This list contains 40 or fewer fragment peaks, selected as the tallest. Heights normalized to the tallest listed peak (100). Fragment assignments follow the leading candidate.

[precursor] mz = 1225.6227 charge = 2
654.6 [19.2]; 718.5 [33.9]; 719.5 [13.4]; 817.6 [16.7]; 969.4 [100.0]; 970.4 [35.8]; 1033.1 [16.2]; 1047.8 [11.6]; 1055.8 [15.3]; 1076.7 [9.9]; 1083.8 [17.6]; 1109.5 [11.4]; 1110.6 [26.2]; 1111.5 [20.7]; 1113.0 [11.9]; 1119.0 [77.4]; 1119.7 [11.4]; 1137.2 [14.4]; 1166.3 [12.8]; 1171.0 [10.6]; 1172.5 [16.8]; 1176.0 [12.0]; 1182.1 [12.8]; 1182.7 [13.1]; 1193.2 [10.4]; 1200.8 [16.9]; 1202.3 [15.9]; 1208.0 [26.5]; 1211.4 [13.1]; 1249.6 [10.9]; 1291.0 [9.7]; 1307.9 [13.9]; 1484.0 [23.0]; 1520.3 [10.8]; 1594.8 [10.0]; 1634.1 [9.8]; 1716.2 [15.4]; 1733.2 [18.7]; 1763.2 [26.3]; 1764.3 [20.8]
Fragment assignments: 718.5 -> y6 | 817.6 -> y7 +V | 1047.8 -> y9 +TE | 1307.9 -> y11 +FL | 654.6 -> y11++ | 1594.8 -> y14 +TGE | 1119.0 -> y20++ | 1166.3 -> y21-H2O++ | 719.5 -> y6 M+1
Call: TLPVYNPATGEFLTEVPLM(ox)GER, 90%
Mods: oxidation on M19; Elemental formula: C110H172N26O35S; Precursor mass error: +4.5 ppm; Intensity explained: 26%; Bond coverage: 6 of 21; Precursor neutral mass: 2449.231 Da

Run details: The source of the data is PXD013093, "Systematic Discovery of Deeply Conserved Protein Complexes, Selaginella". The sample was obtained from Selaginella moellendorffii. Conditions of this sample: run type: fraction series; material: green tissue; extract: native protein extract, size exclusion chromatography; fraction: SEC fraction 06. The proteins were cleaved with trypsin. Instrument = Orbitrap Fusion Lumos. The fragment scans are low resolution (about ±0.5 m/z).